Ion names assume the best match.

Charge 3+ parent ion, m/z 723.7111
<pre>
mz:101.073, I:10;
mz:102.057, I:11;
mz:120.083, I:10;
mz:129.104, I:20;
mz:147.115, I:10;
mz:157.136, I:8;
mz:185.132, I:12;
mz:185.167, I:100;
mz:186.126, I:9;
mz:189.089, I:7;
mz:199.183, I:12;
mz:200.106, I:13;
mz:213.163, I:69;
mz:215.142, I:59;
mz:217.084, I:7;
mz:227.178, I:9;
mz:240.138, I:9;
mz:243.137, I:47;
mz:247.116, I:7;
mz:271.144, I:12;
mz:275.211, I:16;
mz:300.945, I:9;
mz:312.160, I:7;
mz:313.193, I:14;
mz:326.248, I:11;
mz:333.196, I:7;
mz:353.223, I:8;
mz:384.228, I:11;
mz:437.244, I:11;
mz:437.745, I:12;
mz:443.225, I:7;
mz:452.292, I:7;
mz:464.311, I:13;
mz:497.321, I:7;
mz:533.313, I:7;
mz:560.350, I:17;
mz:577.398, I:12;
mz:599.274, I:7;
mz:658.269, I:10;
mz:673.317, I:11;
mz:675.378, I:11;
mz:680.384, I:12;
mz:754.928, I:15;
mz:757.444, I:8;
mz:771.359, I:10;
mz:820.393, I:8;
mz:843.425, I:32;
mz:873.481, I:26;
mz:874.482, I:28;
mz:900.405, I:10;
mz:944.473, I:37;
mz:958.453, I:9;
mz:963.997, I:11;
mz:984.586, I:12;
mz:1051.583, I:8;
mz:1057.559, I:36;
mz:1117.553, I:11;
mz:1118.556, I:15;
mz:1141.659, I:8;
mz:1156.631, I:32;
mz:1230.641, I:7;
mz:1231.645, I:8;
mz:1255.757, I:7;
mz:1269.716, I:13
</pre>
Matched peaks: 443.225 y3 +HMR, 673.317 y5 +TE, 843.425 y7 +GI, 944.473 y8 +T, 1057.559 y9 +L, 1156.631 y10 +V, 1269.716 y11 +I, 754.928 y14^2 +PAA, 963.997 y18^2, 243.137 b2 +IE, 900.405 b9, 312.160 b3-H2O, 215.142 a2, 240.138 PAA internal, 326.248 IVL internal, 353.223 PAAI internal, 452.292 PAAIV internal, 102.057 imm E
Match: IESTDDPAAIVLTGITEHMR
Posterior probability: 90%
Also possible: n/a
Molecular formula: C92H153N25O33S
Monoisotopic mass: 2168.0783 Da
Precursor error: +15.3 ppm
Explained intensity: 36%
Bonds covered: 9 of 19
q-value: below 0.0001
Order taken from the database: I1-E2, S3-D6, P7-A9, G14-I15, T16-E17, H18-R20

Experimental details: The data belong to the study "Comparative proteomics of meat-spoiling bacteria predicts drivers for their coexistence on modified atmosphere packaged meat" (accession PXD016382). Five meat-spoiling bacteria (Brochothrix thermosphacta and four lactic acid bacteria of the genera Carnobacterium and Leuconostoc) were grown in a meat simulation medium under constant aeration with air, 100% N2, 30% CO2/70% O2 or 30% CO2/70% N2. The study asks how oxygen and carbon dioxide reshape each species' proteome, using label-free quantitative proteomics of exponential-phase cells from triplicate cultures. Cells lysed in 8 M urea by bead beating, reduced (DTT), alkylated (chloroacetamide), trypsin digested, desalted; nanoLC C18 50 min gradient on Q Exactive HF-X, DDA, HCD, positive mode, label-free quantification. Sample conditions: material: bacterial cells; medium: meat simulation medium; time: exponential growth phase. The protease used was trypsin. Data were collected with HCD fragmentation on Q Exactive HF-X.